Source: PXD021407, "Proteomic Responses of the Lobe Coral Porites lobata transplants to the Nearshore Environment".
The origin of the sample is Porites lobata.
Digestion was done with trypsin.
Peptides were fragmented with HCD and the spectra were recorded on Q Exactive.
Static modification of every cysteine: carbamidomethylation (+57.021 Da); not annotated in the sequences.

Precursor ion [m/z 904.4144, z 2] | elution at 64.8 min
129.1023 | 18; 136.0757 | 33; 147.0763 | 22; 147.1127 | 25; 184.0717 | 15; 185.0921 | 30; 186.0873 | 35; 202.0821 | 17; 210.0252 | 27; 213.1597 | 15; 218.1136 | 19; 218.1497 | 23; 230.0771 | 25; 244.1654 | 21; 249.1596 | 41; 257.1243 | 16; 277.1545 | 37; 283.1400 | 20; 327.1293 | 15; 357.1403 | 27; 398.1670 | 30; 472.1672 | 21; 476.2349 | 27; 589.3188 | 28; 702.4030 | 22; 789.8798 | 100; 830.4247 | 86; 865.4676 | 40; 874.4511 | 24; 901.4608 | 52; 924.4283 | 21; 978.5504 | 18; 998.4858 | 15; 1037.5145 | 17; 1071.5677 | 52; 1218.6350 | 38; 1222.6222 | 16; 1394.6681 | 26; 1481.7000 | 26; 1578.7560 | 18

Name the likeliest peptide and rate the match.
NDPSGDDEIYLLEEAK
Confidence: almost certain
Other contenders: none

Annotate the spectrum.
129.1023 y1-H2O
136.0757 Imm-Y
147.1127 y1
202.0821 a2
218.1497 y2
230.0771 b2
327.1293 b3
357.1403 int(DPSG)
472.1672 int(PSGDD)
476.2349 y4
589.3188 y5
702.4030 y6
789.8798 y14(2+)
865.4676 y7
978.5504 y8
1222.6222 y10
1394.6681 y12
1481.7000 y13
1578.7560 y14
Probable co-eluting peptide: YLANEFGLAPETNLEK, 2+, precursor 904.96. Ions: b2 277.1545, y7 830.4247, y8 901.4608, y10 1071.5677, y11 1218.6350